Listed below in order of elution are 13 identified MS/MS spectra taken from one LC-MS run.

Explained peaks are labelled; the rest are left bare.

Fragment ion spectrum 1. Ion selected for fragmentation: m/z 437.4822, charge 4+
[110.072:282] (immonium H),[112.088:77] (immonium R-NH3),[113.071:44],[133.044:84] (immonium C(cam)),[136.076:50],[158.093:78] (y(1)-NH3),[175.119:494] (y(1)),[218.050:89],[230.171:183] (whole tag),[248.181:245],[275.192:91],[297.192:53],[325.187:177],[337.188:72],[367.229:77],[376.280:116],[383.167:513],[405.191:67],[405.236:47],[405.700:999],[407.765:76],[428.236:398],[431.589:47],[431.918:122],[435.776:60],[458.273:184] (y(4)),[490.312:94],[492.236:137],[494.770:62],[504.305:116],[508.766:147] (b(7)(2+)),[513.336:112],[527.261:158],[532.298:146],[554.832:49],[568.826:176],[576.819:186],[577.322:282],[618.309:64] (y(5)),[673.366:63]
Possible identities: {"(tmt)-DRPGHSHLC(cam)PSVR": "85%"}
Intensity explained: 24%; From protein: RAB2, member RAS oncogene family-like (Ralgdsl2, A0ABZ3NN63)

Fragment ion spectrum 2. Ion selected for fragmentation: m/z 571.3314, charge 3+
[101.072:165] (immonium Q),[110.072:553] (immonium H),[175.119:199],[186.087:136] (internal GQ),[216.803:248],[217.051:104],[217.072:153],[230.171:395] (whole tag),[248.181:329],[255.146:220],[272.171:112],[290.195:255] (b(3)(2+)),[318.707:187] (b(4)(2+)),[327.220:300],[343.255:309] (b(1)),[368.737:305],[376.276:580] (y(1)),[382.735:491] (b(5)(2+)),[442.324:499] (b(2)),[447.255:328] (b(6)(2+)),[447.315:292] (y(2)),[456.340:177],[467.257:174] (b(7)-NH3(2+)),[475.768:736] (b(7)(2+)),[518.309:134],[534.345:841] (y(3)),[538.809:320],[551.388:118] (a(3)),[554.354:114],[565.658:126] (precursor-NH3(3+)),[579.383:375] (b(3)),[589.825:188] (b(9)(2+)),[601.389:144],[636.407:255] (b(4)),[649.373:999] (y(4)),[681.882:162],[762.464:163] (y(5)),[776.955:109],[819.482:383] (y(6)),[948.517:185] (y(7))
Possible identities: {"(tmt)-LVHGQEGLDSAK(tmt)": "99%"}
Intensity explained: 74%; From protein: Tyrosine--tRNA ligase, mitochondrial (Yars2, Q5I0L3)

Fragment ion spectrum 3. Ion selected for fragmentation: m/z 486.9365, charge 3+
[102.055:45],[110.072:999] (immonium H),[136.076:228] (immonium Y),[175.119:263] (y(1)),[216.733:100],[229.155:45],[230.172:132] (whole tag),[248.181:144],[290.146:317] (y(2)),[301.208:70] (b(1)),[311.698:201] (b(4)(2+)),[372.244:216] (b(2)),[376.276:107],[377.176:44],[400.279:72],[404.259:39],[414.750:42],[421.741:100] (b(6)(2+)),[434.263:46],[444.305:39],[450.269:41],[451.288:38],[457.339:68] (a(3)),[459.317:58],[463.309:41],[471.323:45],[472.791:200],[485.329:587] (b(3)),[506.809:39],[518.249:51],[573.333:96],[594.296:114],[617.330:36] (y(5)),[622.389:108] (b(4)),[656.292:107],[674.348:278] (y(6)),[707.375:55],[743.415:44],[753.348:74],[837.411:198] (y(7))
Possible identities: {"(tmt)-AAIHYGVIDDR": "99%"}
Intensity explained: 69%; From protein: Cysteine-rich secretory protein LCCL domain containing 2 (Crispld2, A0A0G2JUW3)
Another precursor seems to contribute: (tmt)-GFC(cam)LPPHC(cam)SR/3 at m/z 487.25, with 434.263 b(2); 594.296 b(3); 656.292 y(5); 707.375 b(4); 753.348 y(6)

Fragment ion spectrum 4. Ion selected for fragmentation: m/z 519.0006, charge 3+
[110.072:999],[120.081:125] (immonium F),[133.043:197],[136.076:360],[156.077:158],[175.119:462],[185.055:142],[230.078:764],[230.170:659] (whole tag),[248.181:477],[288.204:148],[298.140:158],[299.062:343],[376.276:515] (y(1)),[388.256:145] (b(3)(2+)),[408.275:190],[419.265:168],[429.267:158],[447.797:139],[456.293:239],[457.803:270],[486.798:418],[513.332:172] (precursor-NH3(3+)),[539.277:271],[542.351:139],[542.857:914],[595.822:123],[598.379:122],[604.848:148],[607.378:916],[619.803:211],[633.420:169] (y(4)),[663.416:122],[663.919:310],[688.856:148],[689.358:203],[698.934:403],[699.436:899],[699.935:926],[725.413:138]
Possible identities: {"(tmt)-K(tmt)TSFGSLK(tmt)": "90%"}
Intensity explained: 13%; From protein: NADH dehydrogenase [ubiquinone] flavoprotein 1, mitochondrial (Ndufv1, A0A8I6ALF5)

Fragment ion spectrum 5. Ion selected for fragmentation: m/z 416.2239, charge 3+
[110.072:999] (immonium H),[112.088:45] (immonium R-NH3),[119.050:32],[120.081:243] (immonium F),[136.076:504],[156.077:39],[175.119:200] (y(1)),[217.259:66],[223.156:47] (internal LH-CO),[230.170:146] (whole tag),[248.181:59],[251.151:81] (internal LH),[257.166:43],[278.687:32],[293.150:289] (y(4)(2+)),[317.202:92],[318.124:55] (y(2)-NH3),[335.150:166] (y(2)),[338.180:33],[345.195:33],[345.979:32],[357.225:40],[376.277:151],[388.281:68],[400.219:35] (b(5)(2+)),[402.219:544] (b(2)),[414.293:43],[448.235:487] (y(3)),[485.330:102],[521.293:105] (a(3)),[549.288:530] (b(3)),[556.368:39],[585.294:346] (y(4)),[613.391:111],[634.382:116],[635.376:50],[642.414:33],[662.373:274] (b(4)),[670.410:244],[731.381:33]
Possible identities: {"(tmt)-GDFLHLC(cam)R": "99%"}
Intensity explained: 70%

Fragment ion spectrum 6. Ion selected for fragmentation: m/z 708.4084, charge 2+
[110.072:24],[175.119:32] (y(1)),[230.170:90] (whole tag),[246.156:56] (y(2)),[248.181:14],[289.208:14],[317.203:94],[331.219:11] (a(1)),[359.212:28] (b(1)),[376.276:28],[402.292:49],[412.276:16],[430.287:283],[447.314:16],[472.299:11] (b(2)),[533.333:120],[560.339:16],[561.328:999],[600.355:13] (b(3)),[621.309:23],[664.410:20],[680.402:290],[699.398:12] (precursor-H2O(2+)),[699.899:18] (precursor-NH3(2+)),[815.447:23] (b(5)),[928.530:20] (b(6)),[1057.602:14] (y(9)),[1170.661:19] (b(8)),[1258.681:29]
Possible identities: {"(tmt)-ELQSQILEAR": "90%"}
Intensity explained: 15%; From protein: Dolichol-phosphate mannosyltransferase subunit 3 (Dpm3, D3ZIJ5)

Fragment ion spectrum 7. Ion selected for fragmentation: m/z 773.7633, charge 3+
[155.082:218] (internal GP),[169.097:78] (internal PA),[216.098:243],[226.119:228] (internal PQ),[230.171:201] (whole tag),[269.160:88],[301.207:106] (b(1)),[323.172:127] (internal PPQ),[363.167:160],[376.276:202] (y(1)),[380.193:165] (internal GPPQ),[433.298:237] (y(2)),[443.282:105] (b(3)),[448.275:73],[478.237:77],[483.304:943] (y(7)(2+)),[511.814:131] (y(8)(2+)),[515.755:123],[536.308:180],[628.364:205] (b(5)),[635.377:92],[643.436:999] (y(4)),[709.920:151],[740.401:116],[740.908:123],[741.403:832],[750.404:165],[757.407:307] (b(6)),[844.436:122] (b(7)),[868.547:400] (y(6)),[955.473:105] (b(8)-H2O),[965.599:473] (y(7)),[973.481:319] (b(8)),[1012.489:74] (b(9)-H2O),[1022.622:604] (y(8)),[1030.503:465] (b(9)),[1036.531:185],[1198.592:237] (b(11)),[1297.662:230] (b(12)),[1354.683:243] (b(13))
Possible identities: {"(tmt)-AAAGQESEGPAVGPPQPLGK(tmt)": "99%"}
Intensity explained: 74%; From protein: AT-rich interaction domain 1A (Arid1a, D4A3E3)

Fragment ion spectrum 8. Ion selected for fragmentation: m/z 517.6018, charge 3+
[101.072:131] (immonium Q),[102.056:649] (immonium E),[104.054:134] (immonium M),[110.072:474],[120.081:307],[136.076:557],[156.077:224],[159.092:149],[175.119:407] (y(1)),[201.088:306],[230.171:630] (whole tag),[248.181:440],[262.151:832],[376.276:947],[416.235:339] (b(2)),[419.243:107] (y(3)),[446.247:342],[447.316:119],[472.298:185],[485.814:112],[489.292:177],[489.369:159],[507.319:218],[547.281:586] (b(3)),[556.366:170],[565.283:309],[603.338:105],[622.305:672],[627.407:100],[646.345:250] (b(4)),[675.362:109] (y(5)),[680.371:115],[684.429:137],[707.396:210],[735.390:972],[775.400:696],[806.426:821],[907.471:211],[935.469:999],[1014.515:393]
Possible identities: {"(tmt)-ADMVETQQLMR": "99%"}
Intensity explained: 23%; From protein: EH domain-containing protein 2 (Ehd2, Q4V8H8)

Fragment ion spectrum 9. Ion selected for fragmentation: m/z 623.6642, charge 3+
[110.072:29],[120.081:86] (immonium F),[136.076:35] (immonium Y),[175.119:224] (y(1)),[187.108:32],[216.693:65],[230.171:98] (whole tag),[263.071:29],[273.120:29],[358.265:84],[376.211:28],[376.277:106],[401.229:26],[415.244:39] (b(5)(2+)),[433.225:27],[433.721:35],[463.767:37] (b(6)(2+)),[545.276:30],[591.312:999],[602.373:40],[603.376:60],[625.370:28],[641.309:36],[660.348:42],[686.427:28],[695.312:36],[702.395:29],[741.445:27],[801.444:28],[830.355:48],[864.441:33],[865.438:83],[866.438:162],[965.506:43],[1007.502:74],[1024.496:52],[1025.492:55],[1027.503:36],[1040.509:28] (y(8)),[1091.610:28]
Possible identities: {"(tmt)-RDTINPLYDETFR": "90%"}
Intensity explained: 18%; From protein: Synaptotagmin-like protein 4 (Sytl4, Q8VHQ7)

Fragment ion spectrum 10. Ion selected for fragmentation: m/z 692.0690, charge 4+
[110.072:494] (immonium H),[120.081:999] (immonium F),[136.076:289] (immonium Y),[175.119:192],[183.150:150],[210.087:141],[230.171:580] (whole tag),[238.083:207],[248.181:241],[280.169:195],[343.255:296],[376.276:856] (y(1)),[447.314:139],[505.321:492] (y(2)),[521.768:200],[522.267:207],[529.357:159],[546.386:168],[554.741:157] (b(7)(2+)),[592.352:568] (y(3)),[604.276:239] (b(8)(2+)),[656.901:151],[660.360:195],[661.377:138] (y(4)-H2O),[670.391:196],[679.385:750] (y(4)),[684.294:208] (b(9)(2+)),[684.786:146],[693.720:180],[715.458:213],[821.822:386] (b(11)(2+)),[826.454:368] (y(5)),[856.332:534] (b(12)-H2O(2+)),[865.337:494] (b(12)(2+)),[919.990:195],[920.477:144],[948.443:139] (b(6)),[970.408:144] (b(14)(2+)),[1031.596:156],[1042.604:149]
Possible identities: {"(tmt)-ETGMYHC(cam)VC(cam)C(cam)DSPLFSSEK(tmt)": "99%"}
Intensity explained: 66%; From protein: Methionine-R-sulfoxide reductase B2, mitochondrial (Msrb2, Q4FZX5)

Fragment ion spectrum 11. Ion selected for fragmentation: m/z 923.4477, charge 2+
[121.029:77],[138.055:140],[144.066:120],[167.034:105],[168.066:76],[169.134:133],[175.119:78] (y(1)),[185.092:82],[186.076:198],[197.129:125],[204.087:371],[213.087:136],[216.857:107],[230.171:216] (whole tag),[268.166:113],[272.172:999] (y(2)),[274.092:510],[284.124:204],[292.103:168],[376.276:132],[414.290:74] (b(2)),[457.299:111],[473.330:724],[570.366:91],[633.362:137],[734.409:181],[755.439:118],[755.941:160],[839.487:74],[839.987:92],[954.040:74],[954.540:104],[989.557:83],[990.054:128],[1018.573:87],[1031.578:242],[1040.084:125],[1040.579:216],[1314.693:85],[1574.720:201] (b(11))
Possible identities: {"(tmt)-AIYSFC(cam)SQIC(cam)DPR": "90%"}
Intensity explained: 22%; From protein: Pre-mRNA-splicing factor SYF1 (Xab2, Q99PK0)

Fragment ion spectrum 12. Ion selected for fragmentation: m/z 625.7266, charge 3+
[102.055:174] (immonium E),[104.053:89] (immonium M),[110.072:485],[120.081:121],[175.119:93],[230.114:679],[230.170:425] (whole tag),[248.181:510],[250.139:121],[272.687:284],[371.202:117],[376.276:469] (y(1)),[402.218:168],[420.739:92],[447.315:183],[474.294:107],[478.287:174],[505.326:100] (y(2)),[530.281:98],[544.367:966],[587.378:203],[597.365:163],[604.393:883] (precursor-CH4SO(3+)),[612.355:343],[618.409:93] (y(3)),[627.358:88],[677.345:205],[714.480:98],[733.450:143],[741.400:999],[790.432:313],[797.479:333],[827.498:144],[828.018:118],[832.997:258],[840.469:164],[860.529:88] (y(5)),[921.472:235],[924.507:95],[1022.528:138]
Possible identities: {"(tmt)-AK(tmt)PLM(ox)ELIEK(tmt)": "90%"}
Intensity explained: 22%; From protein: Endothelin-converting enzyme 1 (Ece1, P42893)

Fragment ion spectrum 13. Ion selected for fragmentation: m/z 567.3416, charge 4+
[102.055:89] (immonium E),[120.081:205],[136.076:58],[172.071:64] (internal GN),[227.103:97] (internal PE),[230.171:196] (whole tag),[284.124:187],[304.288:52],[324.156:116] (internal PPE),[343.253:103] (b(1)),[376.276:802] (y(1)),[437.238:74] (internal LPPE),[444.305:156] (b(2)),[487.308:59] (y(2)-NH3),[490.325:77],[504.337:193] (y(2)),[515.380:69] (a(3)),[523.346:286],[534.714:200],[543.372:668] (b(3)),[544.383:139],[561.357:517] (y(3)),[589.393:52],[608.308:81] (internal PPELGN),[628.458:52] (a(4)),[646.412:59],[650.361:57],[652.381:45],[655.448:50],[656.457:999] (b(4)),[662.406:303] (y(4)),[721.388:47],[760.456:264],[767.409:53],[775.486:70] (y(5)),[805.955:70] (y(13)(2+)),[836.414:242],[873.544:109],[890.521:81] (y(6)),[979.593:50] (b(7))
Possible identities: {"(tmt)-LTVLPPELGNLDLTGQK(tmt)": "99%"}
Intensity explained: 69%
Another precursor seems to contribute: (tmt)-LFVGNLPADITEDEFK(tmt)/4 at m/z 567.32, with 490.325 b(2); 523.346 y(2); 589.393 b(3); 646.412 b(4); 760.456 b(5); 873.544 b(6)

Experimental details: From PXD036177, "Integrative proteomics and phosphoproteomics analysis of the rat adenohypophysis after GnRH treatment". Sample origin: Rattus norvegicus. Sample details: material: adenohypophysis; multiplexed conditions: negative control and GnRH (gonadorelin) treated. The peptides result from digestion with trypsin. MS instrument: Q Exactive HF | fragmentation: HCD.